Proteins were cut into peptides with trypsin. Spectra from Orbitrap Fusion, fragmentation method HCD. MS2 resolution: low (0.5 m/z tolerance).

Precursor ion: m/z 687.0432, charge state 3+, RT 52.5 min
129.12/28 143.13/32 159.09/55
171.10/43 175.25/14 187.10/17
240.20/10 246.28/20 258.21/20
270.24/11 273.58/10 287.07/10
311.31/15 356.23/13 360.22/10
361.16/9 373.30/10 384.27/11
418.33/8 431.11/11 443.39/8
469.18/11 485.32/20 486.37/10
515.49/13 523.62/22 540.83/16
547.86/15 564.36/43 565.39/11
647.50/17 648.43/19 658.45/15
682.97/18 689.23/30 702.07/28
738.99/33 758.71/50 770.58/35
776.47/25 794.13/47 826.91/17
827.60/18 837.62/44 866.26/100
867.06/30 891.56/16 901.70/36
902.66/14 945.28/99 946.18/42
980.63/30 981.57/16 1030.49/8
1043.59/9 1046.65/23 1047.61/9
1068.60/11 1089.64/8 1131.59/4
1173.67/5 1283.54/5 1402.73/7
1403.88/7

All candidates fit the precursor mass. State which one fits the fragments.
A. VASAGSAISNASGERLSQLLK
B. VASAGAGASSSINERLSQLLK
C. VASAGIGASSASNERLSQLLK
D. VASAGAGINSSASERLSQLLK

Option A, VASAGSAISNASGERLSQLLK.

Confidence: high
Fragment assignments: y_1-H2O (129.12) | a_2 (143.13) | b_2 (171.10) | y_3++ (187.10) | b_3-H2O (240.20) | b_3 (258.21) | b_4-H2O (311.31) | y_3-NH3 (356.23) | y_3 (373.30) | y_12++ (658.45) | y_13++ (702.07) | y_14++ (758.71) | y_15++ (794.13) | y_16++ (837.62) | y_17++ (866.26) | b_19-H2O++ (891.56) | y_18++ (901.70) | y_19++ (945.28) | y_20++ (980.63) | y_9 (1043.59) | y_13 (1402.73) | y_13 13C (1403.88)